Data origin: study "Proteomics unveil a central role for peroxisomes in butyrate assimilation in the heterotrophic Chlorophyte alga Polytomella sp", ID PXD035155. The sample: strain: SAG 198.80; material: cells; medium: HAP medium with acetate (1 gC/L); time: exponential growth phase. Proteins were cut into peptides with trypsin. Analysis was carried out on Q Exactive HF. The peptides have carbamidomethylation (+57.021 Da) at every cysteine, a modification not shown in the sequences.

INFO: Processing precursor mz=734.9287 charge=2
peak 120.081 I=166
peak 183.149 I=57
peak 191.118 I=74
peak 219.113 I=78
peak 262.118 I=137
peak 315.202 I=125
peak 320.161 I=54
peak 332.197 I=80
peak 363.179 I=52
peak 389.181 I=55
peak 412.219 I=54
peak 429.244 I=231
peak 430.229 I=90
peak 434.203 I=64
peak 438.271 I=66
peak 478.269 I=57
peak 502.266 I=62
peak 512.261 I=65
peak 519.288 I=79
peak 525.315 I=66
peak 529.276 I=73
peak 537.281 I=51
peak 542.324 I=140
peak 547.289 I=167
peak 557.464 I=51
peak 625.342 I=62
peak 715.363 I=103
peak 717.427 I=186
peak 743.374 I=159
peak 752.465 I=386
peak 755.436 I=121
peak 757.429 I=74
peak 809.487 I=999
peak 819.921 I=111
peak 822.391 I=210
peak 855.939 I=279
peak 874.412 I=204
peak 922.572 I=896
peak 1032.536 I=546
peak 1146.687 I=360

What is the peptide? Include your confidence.
TAFNILGPLLNPAK, 0.99

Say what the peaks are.
120.081: F immonium
191.118: int AF-CO
219.113: int AF
262.118: int FN
315.202: y3
320.161: b3
412.219: y4-NH3
429.244: y4
434.203: b4
438.271: int PLLN
519.288: a5
529.276: b5-H2O
542.324: y5
547.289: b5
752.465: y7
809.487: y8
922.572: y9

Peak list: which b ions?
b3, b4 and b5.

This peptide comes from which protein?
anthranilate phosphoribosyltransferase (PPAR00522_LOCUS7589, A0A7S0UT03, Polytomella parva), residues 222 to 235.